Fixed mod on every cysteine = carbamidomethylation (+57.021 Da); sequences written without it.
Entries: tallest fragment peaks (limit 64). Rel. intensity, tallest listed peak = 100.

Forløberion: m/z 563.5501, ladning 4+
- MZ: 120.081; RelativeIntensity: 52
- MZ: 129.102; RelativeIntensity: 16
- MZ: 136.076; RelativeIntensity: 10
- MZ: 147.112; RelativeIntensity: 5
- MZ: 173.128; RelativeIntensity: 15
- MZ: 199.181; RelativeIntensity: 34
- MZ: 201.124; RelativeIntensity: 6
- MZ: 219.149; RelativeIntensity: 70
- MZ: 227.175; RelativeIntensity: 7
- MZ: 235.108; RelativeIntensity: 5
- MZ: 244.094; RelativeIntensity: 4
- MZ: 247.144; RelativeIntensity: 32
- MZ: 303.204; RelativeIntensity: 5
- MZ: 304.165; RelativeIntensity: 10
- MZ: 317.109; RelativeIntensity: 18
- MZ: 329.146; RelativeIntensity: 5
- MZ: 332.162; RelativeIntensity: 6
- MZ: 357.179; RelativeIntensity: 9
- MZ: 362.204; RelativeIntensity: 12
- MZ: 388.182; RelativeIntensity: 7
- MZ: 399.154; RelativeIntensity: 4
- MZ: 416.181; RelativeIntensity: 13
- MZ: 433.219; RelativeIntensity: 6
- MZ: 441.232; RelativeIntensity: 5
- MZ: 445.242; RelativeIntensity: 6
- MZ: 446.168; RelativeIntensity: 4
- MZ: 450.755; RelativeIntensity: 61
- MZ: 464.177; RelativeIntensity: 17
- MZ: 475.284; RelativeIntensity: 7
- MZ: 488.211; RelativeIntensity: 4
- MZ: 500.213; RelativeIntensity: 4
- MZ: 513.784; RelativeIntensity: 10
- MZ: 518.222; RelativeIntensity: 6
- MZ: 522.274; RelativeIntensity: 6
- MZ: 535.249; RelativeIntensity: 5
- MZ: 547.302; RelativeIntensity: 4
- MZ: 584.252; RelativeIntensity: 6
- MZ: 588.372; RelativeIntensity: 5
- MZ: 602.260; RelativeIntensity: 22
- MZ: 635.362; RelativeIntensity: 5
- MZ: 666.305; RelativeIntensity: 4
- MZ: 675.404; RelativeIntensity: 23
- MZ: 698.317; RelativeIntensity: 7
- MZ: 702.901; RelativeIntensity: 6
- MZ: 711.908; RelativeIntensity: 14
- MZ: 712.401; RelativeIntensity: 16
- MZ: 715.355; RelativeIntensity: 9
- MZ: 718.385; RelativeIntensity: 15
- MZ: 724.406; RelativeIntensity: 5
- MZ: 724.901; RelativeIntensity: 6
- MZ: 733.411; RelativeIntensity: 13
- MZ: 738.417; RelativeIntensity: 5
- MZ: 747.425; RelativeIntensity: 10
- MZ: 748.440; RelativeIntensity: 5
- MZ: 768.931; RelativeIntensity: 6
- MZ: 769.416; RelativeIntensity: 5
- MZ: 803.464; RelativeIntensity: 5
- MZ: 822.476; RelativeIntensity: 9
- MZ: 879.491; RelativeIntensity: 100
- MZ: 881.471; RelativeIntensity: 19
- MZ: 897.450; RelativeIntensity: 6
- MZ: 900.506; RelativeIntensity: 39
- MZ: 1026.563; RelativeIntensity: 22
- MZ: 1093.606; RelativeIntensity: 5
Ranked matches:
- QDLMNIAGTTLSSK[Carbamyl]LLTHHK [35%]
- none of these [65%]
Measured neutral mass: 2250.171 Da
Fragment ions:
- MZ: 120.081; RelativeIntensity: 52; annotation: none
- MZ: 129.102; RelativeIntensity: 16; annotation: y1-H2O+
- MZ: 136.076; RelativeIntensity: 10; annotation: none
- MZ: 147.112; RelativeIntensity: 5; annotation: y1+
- MZ: 173.128; RelativeIntensity: 15; annotation: none
- MZ: 199.181; RelativeIntensity: 34; annotation: none
- MZ: 201.124; RelativeIntensity: 6; annotation: none
- MZ: 219.149; RelativeIntensity: 70; annotation: none
- MZ: 227.175; RelativeIntensity: 7; annotation: none
- MZ: 235.108; RelativeIntensity: 5; annotation: none
- MZ: 244.094; RelativeIntensity: 4; annotation: b2+
- MZ: 247.144; RelativeIntensity: 32; annotation: none
- MZ: 303.204; RelativeIntensity: 5; annotation: none
- MZ: 304.165; RelativeIntensity: 10; annotation: none
- MZ: 317.109; RelativeIntensity: 18; annotation: none
- MZ: 329.146; RelativeIntensity: 5; annotation: none
- MZ: 332.162; RelativeIntensity: 6; annotation: none
- MZ: 357.179; RelativeIntensity: 9; annotation: b3+
- MZ: 362.204; RelativeIntensity: 12; annotation: none
- MZ: 388.182; RelativeIntensity: 7; annotation: none
- MZ: 399.154; RelativeIntensity: 4; annotation: none
- MZ: 416.181; RelativeIntensity: 13; annotation: none
- MZ: 433.219; RelativeIntensity: 6; annotation: none
- MZ: 441.232; RelativeIntensity: 5; annotation: none
- MZ: 445.242; RelativeIntensity: 6; annotation: none
- MZ: 446.168; RelativeIntensity: 4; annotation: none
- MZ: 450.755; RelativeIntensity: 61; annotation: none
- MZ: 464.177; RelativeIntensity: 17; annotation: none
- MZ: 475.284; RelativeIntensity: 7; annotation: none
- MZ: 488.211; RelativeIntensity: 4; annotation: b4+
- MZ: 500.213; RelativeIntensity: 4; annotation: none
- MZ: 513.784; RelativeIntensity: 10; annotation: none
- MZ: 518.222; RelativeIntensity: 6; annotation: none
- MZ: 522.274; RelativeIntensity: 6; annotation: y4+
- MZ: 535.249; RelativeIntensity: 5; annotation: none
- MZ: 547.302; RelativeIntensity: 4; annotation: y9++
- MZ: 584.252; RelativeIntensity: 6; annotation: b5-H2O+
- MZ: 588.372; RelativeIntensity: 5; annotation: none
- MZ: 602.260; RelativeIntensity: 22; annotation: b5+
- MZ: 635.362; RelativeIntensity: 5; annotation: y5+
- MZ: 666.305; RelativeIntensity: 4; annotation: none
- MZ: 675.404; RelativeIntensity: 23; annotation: none
- MZ: 698.317; RelativeIntensity: 7; annotation: b6-NH3+
- MZ: 702.901; RelativeIntensity: 6; annotation: none
- MZ: 711.908; RelativeIntensity: 14; annotation: none
- MZ: 712.401; RelativeIntensity: 16; annotation: none
- MZ: 715.355; RelativeIntensity: 9; annotation: b6+
- MZ: 718.385; RelativeIntensity: 15; annotation: none
- MZ: 724.406; RelativeIntensity: 5; annotation: y13-H2O++
- MZ: 724.901; RelativeIntensity: 6; annotation: y13-NH3++
- MZ: 733.411; RelativeIntensity: 13; annotation: y13++
- MZ: 738.417; RelativeIntensity: 5; annotation: none
- MZ: 747.425; RelativeIntensity: 10; annotation: none
- MZ: 748.440; RelativeIntensity: 5; annotation: y6+
- MZ: 768.931; RelativeIntensity: 6; annotation: y14++
- MZ: 769.416; RelativeIntensity: 5; annotation: none
- MZ: 803.464; RelativeIntensity: 5; annotation: none
- MZ: 822.476; RelativeIntensity: 9; annotation: none
- MZ: 879.491; RelativeIntensity: 100; annotation: none
- MZ: 881.471; RelativeIntensity: 19; annotation: none
- MZ: 897.450; RelativeIntensity: 6; annotation: none
- MZ: 900.506; RelativeIntensity: 39; annotation: none
- MZ: 1026.563; RelativeIntensity: 22; annotation: none
- MZ: 1093.606; RelativeIntensity: 5; annotation: y9+

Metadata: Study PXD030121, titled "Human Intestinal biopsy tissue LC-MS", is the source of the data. Species: Homo sapiens. Sample details: material: colon biopsy tissue; clinical group: severe ulcerative colitis; treatment: none (no infliximab history). Digestion of the proteins employed trypsin. The fragmentation method was HCD, and the measurements were made on Orbitrap Exploris 480.